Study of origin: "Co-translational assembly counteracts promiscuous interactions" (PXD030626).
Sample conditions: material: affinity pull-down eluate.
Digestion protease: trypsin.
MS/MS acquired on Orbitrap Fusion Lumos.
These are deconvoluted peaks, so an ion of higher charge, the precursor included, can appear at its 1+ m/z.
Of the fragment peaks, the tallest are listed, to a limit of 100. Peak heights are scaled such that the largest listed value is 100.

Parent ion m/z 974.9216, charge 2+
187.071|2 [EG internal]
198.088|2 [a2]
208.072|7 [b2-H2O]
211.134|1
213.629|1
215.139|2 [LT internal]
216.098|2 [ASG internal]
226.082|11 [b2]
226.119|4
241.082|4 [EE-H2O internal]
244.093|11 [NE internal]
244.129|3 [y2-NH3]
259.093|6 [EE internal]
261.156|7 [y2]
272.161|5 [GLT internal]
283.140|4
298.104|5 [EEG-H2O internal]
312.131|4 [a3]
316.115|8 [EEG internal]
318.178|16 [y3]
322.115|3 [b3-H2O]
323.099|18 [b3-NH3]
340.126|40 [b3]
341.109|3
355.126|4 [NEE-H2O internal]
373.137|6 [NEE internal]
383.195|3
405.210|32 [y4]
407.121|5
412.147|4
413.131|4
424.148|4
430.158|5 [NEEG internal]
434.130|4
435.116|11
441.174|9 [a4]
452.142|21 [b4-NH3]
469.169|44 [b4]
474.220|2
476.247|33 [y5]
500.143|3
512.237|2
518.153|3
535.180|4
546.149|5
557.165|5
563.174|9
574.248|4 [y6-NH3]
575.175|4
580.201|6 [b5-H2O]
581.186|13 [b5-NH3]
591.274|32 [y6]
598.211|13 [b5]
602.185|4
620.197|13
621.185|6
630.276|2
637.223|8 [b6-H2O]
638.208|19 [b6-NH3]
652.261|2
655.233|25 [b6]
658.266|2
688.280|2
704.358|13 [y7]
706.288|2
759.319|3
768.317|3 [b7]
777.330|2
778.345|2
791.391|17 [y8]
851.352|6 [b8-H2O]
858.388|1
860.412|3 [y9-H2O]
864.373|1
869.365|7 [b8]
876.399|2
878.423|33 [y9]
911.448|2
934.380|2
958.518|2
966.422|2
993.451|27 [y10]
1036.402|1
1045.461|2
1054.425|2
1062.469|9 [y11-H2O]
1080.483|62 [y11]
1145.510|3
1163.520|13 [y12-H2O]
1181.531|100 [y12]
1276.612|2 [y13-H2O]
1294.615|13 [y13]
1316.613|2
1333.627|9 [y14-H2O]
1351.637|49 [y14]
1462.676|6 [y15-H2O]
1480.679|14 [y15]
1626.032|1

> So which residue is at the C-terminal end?
K, that is, lysine.

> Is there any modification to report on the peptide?
Yes, specifically cyclisation to pyroglutamate on the N-terminus.

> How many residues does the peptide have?
19 residues.

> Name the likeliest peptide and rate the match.
1. [-17.0265]-QNNEEGLTSDSSLDASGNK (secure, 99%)